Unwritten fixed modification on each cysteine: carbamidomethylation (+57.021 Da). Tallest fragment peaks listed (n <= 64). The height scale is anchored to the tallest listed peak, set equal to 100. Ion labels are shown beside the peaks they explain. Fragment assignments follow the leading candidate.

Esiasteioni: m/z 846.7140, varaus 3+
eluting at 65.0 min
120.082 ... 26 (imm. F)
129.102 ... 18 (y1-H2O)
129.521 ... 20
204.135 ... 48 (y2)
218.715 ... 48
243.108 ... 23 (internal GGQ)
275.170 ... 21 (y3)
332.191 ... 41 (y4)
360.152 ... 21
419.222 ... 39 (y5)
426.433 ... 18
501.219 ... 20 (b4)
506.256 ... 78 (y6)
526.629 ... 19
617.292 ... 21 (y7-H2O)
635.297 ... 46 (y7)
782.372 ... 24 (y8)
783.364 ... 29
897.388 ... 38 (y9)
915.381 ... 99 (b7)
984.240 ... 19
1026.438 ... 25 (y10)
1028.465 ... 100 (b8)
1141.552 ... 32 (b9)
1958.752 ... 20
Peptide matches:
1. (fo)-EIETYHNLLEGGQEDFESSGAGK (prob. 0.80)

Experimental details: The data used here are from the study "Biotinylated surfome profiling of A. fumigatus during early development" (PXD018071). Material from Aspergillus fumigatus CEA10 was analysed. Digestion of the proteins employed trypsin. Spectra were acquired on Q Exactive HF.